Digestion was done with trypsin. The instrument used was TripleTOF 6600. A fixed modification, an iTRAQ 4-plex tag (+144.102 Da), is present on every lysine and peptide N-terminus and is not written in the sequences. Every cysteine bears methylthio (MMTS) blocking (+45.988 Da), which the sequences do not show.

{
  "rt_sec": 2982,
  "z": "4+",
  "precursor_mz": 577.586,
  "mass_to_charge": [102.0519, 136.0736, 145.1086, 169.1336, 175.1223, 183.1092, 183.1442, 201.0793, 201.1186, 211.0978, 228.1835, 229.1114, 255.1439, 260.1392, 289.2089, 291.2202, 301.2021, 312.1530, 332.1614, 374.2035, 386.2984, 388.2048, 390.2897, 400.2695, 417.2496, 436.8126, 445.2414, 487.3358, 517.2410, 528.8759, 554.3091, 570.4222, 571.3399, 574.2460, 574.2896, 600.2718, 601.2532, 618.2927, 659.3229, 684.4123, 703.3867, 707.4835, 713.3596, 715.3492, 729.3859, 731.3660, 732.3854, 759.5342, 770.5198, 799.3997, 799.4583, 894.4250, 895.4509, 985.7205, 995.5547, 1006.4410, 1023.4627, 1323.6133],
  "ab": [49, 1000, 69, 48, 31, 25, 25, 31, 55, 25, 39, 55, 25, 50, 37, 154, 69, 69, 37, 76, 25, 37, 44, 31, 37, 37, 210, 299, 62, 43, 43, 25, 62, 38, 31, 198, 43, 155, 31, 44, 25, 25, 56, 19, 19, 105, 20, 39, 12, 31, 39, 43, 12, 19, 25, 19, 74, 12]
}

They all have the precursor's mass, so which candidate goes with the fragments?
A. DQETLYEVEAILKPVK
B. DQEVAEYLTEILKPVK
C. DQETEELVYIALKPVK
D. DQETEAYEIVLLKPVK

Candidate A. b and y ion matches: 13 for A, 8 for B, 9 for C and 9 for D.

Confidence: confident
Ion assignments:
mz,ion
136.0736,imm(Y)
145.1086,tag ion
260.1392,b1
291.2202,y1
388.2048,b2
390.2897,y2
436.8126,y5++
487.3358,y3
517.2410,b3
528.8759,y7++
600.2718,b4-H2O
601.2532,b4-NH3
618.2927,b4
713.3596,b5-H2O
731.3660,b5
759.5342,y4
894.4250,b6
985.7205,y6
1006.4410,b7-NH3
1023.4627,b7